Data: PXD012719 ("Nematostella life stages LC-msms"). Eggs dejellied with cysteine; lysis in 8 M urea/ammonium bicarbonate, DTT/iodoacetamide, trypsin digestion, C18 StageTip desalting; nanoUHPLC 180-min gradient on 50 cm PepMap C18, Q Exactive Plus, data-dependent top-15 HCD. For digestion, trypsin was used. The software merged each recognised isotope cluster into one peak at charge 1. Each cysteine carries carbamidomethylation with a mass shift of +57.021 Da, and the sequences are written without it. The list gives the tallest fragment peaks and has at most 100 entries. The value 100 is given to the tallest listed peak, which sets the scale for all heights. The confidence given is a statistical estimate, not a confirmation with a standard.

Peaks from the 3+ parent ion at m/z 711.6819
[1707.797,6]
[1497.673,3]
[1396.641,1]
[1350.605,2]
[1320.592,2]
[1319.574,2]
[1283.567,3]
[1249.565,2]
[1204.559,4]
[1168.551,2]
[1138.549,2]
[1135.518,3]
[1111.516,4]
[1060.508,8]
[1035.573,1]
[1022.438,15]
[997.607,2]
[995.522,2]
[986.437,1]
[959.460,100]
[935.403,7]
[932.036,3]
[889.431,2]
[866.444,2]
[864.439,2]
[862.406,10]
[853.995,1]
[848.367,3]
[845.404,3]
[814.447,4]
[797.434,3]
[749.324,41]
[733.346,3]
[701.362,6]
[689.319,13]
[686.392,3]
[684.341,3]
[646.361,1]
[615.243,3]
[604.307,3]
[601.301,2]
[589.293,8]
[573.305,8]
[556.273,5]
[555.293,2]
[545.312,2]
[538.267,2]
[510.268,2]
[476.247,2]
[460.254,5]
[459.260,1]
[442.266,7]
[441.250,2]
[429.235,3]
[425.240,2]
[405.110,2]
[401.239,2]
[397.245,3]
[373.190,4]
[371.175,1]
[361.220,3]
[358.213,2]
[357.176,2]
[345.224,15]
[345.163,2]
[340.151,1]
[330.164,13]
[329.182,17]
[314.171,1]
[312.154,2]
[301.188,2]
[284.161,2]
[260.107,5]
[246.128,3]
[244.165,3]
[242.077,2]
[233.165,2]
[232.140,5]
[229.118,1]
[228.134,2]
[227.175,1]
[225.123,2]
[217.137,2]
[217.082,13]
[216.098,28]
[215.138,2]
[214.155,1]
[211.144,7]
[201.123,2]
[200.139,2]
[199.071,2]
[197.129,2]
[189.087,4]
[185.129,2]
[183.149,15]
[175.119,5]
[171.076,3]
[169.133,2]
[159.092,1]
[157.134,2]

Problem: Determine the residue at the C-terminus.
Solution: Arginine, i.e. R.

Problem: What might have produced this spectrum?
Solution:
* TNILMQLDGSTPICEDIGR: high, 99%

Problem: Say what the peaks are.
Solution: 959.460 = y8+, 749.324 = y6+, 216.098 = b2+, 329.182 = b3+, 345.224 = y3+, 183.149 = PI-CO internal, 862.406 = y7+, 589.293 = y5+, 1060.508 = y9+, 573.305 = b5+, 442.266 = b4+, 211.144 = PI internal, 701.362 = b6+, 460.254 = y4+, 556.273 = b5-NH3+, 175.119 = y1+, 232.140 = y2+, 260.107 = MQ internal, 373.190 = LMQ internal, 189.087 = ST internal, 1204.559 = y11+, 814.447 = b7+, 171.076 = ST-H2O internal, 615.243 = PICED internal, 684.341 = b6-NH3+, 555.293 = b5-H2O+, 358.213 = ILM internal, 405.110 = CED internal, 199.071 = b2-NH3+, 312.154 = b3-NH3+, 301.188 = a3+, 357.176 = QLD internal, 200.139 = NI-CO internal, 228.134 = NI internal, 545.312 = a5+, 201.123 = LD-CO internal, 425.240 = b4-NH3+, 371.175 = PIC internal, 229.118 = LD internal, 227.175 = IL internal

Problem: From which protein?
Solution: Mitochondrial-processing peptidase subunit beta (NEMVEDRAFT_v1g168160, A7S9Y6), residues 402 to 420.

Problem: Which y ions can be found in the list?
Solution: y1, y2, y3, y4, y5, y6, y7, y8, y9 and y11.